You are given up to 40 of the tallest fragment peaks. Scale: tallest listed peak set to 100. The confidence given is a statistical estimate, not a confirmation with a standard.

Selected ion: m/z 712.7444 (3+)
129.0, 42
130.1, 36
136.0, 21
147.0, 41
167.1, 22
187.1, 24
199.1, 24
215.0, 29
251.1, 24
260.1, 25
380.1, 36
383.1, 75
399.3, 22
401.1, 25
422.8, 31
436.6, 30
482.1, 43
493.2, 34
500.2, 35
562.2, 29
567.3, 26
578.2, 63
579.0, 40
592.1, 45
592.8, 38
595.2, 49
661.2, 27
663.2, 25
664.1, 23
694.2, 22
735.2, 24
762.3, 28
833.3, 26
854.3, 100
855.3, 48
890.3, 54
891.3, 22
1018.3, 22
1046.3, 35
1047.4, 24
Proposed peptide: TPLHLVAQEGHVPVADVLIK
Assignment confidence: high, 99%
Modifications: none; Monoisotopic mass: 2135.2103 Da; From protein: Ankyrin-1 (ANK1, P16157); Organism: Homo sapiens; Cleavage: one end was not made by the enzyme
What each peak is: [(147.0, "y1"), (260.1, "y2"), (187.1, "y3²⁺"), (854.3, "y8"), (383.1, "y11³⁺"), (1018.3, "y19²⁺"), (199.1, "b2"), (562.2, "b5"), (661.2, "b6"), (1046.3, "b10"), (592.1, "b11²⁺"), (833.3, "b16²⁺"), (129.0, "y1-H2O"), (855.3, "y8 M+1"), (1047.4, "b10 M+1")]

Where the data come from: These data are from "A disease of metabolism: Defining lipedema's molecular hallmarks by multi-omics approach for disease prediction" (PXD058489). Biological source: Homo sapiens. Conditions of this sample: run type: fraction series; material: subcutaneous adipose tissue; fraction: gel slice 1. Cleaved with trypsin. The data come from Orbitrap Fusion Lumos. Fragments were measured at unit resolution, so match them within 0.5 m/z.